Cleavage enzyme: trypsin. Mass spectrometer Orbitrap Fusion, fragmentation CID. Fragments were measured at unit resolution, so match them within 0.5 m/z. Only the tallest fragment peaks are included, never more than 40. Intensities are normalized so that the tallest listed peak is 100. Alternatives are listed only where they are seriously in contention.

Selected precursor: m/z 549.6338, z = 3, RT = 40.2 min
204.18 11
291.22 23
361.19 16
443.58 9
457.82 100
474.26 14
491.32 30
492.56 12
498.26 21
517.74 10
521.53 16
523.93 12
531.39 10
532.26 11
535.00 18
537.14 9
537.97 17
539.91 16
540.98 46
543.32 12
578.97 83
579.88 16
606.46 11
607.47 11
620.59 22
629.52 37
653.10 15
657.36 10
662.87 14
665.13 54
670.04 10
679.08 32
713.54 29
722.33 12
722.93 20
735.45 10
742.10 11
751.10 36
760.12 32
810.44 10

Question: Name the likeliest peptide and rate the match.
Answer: {"RRGLIQGMEDTVSGK": "secure"}

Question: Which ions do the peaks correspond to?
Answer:
  204.18 y2
  291.22 y3
  474.26 y5-17
  491.32 y5
  521.53 b9^2
  578.97 b10^2
  606.46 y6
  629.52 b11^2
  670.04 b12-18^2
  679.08 b12^2
  713.54 b13-18^2
  722.33 b13^2
  735.45 y7
  742.10 b14-18^2
  751.10 b14^2

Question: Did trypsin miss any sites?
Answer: n = 2; after R1 and R2.

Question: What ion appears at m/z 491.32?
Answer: The signal at m/z 491.32 corresponds to y5, namely the last 5 residues (TVSGK), charge 1+.

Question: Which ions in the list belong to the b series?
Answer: b9, b10, b11, b12, b13 and b14.

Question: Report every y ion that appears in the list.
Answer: y2, y3, y5, y6 and y7.